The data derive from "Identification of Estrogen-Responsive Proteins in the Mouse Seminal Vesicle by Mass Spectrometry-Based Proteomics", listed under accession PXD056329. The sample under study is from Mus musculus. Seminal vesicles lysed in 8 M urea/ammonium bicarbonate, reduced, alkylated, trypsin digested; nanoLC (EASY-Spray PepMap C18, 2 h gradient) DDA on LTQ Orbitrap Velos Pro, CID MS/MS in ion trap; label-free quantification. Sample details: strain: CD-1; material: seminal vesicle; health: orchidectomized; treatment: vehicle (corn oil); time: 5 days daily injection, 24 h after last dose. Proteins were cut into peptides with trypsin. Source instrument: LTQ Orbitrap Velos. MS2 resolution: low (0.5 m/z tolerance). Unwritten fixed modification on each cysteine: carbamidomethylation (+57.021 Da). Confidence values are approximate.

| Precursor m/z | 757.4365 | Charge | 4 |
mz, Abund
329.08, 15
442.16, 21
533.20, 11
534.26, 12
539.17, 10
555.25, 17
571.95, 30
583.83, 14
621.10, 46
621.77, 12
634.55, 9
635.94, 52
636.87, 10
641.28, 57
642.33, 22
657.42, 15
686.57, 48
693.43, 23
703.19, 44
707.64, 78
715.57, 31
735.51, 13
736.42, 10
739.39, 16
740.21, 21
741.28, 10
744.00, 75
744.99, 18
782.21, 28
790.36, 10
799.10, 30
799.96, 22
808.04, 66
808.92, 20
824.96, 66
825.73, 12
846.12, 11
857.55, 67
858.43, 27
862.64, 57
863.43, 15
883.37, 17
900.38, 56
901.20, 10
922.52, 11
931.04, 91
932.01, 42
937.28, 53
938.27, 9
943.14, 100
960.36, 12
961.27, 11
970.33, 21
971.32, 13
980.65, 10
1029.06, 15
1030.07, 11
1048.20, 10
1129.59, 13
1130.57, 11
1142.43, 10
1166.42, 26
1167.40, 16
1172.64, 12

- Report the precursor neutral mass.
  Multiplying (m/z − 1.00728) by 4 gives a neutral mass of 3025.717 Da.

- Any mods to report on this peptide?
  No, nothing to report.

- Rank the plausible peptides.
  SIQIIKAESPVFVQTDKPIYKPGQIVK, probability 99%

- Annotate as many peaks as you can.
  641.28 y6; 635.94 y11++; 744.00 y13++; 808.04 y14++; 539.17 y14+++; 857.55 y15++; 931.04 y16++; 621.10 y16+++; 1029.06 y18++; 686.57 y18+++; 715.57 y19+++; 1172.64 y21++; 824.96 y22+++; 862.64 y23+++; 900.38 y24+++; 329.08 b3; 555.25 b5; 883.37 b8; 534.26 b10++; 583.83 b11++; 657.42 b12++; 1048.20 b19++; 1129.59 b20++; 442.16 b4 or b8++; 571.95 y10++ or y15+++; 943.14 b17++ or y25+++; 980.65 y17++ or y26+++; 642.33 y6 isotope

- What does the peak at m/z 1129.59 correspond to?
  The signal at m/z 1129.59 is annotated b20++: the first 20 residues (SIQIIKAESPVFVQTDKPIY), charge 2+.